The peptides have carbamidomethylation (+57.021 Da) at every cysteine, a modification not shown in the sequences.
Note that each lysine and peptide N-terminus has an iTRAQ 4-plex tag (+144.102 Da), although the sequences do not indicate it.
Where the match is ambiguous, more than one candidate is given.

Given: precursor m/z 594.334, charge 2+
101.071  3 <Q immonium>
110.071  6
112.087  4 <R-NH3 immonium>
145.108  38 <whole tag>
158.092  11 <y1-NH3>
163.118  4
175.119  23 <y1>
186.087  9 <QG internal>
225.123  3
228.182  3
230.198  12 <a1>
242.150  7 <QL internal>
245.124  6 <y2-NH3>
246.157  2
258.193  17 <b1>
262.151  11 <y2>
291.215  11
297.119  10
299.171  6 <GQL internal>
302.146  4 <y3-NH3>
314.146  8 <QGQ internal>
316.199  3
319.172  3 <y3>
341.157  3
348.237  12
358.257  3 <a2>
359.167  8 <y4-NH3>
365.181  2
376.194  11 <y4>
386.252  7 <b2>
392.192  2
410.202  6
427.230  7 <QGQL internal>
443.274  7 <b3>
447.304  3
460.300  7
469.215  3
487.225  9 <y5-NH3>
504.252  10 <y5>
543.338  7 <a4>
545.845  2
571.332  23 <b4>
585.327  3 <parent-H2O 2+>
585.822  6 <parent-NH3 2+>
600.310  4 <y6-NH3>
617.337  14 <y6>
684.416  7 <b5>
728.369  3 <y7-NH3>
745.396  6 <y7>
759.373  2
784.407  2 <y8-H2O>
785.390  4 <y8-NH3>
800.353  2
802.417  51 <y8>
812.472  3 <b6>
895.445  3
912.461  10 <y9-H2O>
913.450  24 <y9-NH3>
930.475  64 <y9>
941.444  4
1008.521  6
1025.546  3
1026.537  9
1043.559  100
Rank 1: LQGQLQGGSR, 99%
Calculated mass: 1186.6540 Da
Cleavages seen: 9 of 9
From protein: Conserved oligomeric Golgi complex subunit 5 (Cog5, Q8C0L8)
Location: 158-167
Protein's organism: Mus musculus
Order taken from the database: none

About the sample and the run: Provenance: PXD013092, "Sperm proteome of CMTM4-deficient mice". Organism(s): Mus musculus. Recorded for this sample: material: sperm; itraq mix: Cmtm4 knockout and wild type. The protease here was trypsin. The mass spectrometer used for acquisition was Q Exactive.